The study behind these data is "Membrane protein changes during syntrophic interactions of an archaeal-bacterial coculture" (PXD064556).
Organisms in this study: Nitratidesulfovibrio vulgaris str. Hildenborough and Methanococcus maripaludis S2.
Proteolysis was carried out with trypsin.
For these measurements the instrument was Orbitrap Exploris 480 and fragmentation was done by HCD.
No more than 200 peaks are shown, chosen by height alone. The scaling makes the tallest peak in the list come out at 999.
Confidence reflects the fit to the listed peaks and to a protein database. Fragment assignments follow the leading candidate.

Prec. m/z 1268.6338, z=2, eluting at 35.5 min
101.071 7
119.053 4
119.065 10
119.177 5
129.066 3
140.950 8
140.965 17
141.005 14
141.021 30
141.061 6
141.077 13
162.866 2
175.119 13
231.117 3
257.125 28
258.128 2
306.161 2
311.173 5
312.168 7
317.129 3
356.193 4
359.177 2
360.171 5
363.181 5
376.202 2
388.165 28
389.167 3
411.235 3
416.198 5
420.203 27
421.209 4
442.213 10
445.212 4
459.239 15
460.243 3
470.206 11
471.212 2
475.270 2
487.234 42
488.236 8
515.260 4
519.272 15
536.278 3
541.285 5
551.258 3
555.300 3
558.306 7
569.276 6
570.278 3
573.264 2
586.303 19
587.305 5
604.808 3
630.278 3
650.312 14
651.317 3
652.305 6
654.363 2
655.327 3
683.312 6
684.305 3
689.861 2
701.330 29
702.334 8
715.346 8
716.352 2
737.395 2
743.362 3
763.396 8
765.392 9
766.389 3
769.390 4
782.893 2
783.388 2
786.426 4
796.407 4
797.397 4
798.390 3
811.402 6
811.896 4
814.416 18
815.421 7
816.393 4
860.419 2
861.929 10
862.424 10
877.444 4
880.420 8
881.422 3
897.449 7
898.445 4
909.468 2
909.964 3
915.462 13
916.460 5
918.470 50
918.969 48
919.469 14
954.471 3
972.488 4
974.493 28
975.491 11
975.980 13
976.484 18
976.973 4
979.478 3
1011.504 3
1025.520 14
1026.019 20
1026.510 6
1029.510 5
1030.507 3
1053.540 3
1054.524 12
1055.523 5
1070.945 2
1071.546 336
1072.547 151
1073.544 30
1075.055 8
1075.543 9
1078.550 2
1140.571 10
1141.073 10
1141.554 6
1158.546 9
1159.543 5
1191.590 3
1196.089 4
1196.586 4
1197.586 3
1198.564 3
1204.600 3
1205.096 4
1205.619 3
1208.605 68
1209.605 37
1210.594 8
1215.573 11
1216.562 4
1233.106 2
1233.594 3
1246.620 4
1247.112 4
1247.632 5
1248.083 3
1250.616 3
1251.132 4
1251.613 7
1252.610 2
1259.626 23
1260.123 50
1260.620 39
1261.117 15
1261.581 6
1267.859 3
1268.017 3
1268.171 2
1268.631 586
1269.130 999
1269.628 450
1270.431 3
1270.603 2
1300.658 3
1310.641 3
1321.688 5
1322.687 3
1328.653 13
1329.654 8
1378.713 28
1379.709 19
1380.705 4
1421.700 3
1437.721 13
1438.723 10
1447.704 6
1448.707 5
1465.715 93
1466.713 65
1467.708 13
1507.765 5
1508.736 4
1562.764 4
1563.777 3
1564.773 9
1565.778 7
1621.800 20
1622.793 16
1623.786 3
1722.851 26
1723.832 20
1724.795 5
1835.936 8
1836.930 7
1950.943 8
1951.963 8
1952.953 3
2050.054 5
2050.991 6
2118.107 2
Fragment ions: 175.119 [y(1) +R], 306.161 [y(2) +M], 363.181 [y(3) +G], 420.203 [y(4) +G], 519.272 [y(5) +V], 650.312 [y(6) +M], 763.396 [y(7) +L], 877.444 [y(8) +N], 974.493 [y(9) +P], 1071.546 [y(10) +P], 1208.605 [y(11) +H], 1321.688 [y(12) +I], 1378.713 [y(13) +G], 689.861 [y(13)++], 1507.765 [y(14) +E], 1564.773 [y(15) +G], 782.893 [y(15)++], 1621.800 [y(16) +G], 811.402 [y(16)++], 1722.851 [y(17) +T], 861.929 [y(17)++], 1835.936 [y(18) +I], 918.470 [y(18)++], 1950.943 [y(19) +D], 975.980 [y(19)++], 1025.520 [y(20)++ +V], 1075.055 [y(21)++ +V], 1140.571 [y(22)++ +M], 1204.600 [y(23)++ +Q], 1233.106 [y(24)++ +G], 129.066 [b(2) +AG], 257.125 [b(3) +Q], 388.165 [b(4) +M], 487.234 [b(5) +V], 586.303 [b(6) +V], 701.330 [b(7) +D], 814.416 [b(8) +I], 915.462 [b(9) +T], 972.488 [b(10) +G], 1029.510 [b(11) +G], 1158.546 [b(12) +E], 1215.573 [b(13) +G], 1328.653 [b(14) +I], 1465.715 [b(15) +H], 1562.764 [b(16) +P], 860.419 [y(8)-NH3], 1054.524 [y(10)-NH3], 1191.590 [y(11)-NH3], 909.468 [y(18)-H2O++], 909.964 [y(18)-NH3++], 1196.089 [y(23)-NH3++], 470.206 [b(5)-NH3], 569.276 [b(6)-NH3], 683.312 [b(7)-H2O], 684.305 [b(7)-NH3], 796.407 [b(8)-H2O], 797.397 [b(8)-NH3], 897.449 [b(9)-H2O], 954.471 [b(10)-H2O], 1011.504 [b(11)-H2O], 1310.641 [b(14)-H2O], 1447.704 [b(15)-H2O], 101.071 [a(2)], 360.171 [a(4)], 459.239 [a(5)], 558.306 [a(6)], 1300.658 [a(14)], 1437.721 [a(15)], 1259.626 [precursor-H2O++], 1260.123 [precursor-NH3++], 1268.631 [precursor++], 231.117 [int MV], 317.129 [int GQM], 359.177 [int QMV], 416.198 [int GQMV], 445.212 [int MVVD], 555.300 [int PNLMV], 258.128 [b(3) isotope], 389.167 [b(4) isotope], 421.209 [y(4) isotope], 460.243 [a(5) isotope], 471.212 [b(5)-NH3 isotope], 488.236 [b(5) isotope], 570.278 [b(6)-NH3 isotope], 587.305 [b(6) isotope], 651.317 [y(6) isotope], 702.334 [b(7) isotope], 783.388 [y(15)++ isotope], 815.421 [b(8) isotope], 862.424 [y(17)++ isotope], 898.445 [b(9)-H2O isotope], 916.460 [b(9) isotope], 918.969 [y(18)++ isotope], 919.469 [y(18)++ 2nd isotope], 975.491 [y(9) isotope], 976.484 [y(19)++ isotope], 1026.019 [y(20)++ isotope], 1030.507 [b(11) isotope], 1055.523 [y(10)-NH3 isotope], 1072.547 [y(10) isotope], 1073.544 [y(10) 2nd isotope], 1141.073 [y(22)++ isotope], 1159.543 [b(12) isotope], 1196.586 [y(23)-NH3++ isotope], 1205.096 [y(23)++ isotope], 1209.605 [y(11) isotope], 1260.620 [precursor-NH3++ isotope], 1261.117 [precursor-NH3++ 2nd isotope], 1269.130 [precursor++ isotope], 1269.628 [precursor++ 2nd isotope], 1322.687 [y(12) isotope], 1329.654 [b(14) isotope], 1379.709 [y(13) isotope], 1380.705 [y(13) 2nd isotope], 1438.723 [a(15) isotope], 1448.707 [b(15)-H2O isotope], 1466.713 [b(15) isotope], 1467.708 [b(15) 2nd isotope], 1563.777 [b(16) isotope], 1565.778 [y(15) isotope], 1622.793 [y(16) isotope], 1623.786 [y(16) 2nd isotope], 1836.930 [y(18) isotope]
Top hit: AGQMVVDITGGEGIHPPNLMVGGMR [almost certain, 99%]
Molecular formula: C107H178N32O33S3
Theoretical neutral mass: 2535.2396 Da
Precursor error: +5.3 ppm
Intensity explained: 91%
Cleavages seen: 24 of 24
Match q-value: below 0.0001
Source protein: Coenzyme F420 hydrogenase subunit alpha (fruA, Q6LXG9)
Position in protein: 140-164
Protein's organism: Methanococcus maripaludis
Order taken from the database: none